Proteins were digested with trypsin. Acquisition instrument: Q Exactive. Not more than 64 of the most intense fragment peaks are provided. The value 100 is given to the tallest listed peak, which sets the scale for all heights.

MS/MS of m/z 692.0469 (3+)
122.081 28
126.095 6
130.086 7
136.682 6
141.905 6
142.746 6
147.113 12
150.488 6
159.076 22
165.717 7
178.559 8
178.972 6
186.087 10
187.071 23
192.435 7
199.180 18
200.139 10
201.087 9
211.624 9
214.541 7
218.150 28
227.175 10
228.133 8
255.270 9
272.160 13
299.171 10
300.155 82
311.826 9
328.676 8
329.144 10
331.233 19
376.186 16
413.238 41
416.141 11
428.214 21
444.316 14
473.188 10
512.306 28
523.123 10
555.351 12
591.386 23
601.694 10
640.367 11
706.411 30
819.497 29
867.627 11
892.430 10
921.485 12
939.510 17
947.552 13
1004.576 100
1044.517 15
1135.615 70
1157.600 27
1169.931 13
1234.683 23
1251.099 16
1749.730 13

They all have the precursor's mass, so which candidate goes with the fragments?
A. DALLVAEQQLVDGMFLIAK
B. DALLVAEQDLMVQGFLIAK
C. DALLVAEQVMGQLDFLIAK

It's C: DALLVAEQVMGQLDFLIAK.

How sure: 99%
Explained peaks: 147.113 is y1, 218.150 is y2, 331.233 is y3, 444.316 is y4, 591.386 is y5, 706.411 is y6, 819.497 is y7, 947.552 is y8, 1004.576 is y9, 1135.615 is y10, 1234.683 is y11, 187.071 is b2, 300.155 is b3, 413.238 is b4, 512.306 is b5, 939.510 is b9, 130.086 is y1-NH3, 200.139 is y2-H2O, 159.076 is a2, 272.160 is a3, 186.087 is internal GQ, 199.180 is internal LL-CO, 201.087 is internal AE, 227.175 is internal LL, 228.133 is internal QV, 299.171 is internal GQL, 329.144 is internal AEQ, 376.186 is internal LDF, 428.214 is internal VAEQ